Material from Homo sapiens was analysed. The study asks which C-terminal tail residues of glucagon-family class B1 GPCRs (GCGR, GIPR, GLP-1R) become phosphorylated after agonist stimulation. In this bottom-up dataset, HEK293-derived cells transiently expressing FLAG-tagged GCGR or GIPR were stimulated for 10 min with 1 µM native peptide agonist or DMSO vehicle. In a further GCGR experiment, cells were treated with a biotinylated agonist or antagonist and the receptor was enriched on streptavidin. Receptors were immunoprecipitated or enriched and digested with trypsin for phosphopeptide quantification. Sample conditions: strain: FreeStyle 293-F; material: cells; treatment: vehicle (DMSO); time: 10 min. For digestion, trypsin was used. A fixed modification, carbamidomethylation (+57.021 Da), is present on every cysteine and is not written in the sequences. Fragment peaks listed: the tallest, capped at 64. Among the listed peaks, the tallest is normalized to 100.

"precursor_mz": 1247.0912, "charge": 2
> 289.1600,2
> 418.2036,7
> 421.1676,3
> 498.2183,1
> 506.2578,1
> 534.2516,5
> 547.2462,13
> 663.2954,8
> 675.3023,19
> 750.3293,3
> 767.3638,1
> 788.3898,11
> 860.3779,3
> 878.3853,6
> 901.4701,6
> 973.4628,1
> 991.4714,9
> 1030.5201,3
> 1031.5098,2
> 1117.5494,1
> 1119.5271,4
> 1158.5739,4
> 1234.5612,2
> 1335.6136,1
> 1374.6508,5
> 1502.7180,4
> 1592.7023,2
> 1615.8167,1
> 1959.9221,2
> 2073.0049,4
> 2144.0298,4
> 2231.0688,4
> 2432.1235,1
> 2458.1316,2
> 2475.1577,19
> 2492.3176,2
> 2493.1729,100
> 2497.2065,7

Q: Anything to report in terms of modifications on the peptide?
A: No, there is none to report.

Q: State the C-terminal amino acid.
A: Arginine, R.

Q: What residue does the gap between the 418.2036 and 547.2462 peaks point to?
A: The difference is 129.0426, which corresponds to glutamate (E), residue mass 129.0426.

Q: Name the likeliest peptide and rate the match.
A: DFSALESQLQDTQELLQEENR
Match confidence: firm

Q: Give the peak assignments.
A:
289.1600	y2
418.2036	y3
421.1676	b4
506.2578	a5
534.2516	b5
547.2462	y4
663.2954	b6
675.3023	y5
750.3293	b7
788.3898	y6
860.3779	b8-18
878.3853	b8
901.4701	y7
973.4628	b9-18
991.4714	b9
1030.5201	y8
1119.5271	b10
1158.5739	y9
1234.5612	b11
1335.6136	b12
1374.6508	y11
1502.7180	y12
1592.7023	b14
1959.9221	y16
2073.0049	y17
2144.0298	y18
2231.0688	y19
2493.1729	prec

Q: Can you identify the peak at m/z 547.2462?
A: Identity of m/z 547.2462: y4 - the last 4 residues (EENR), charge 1+.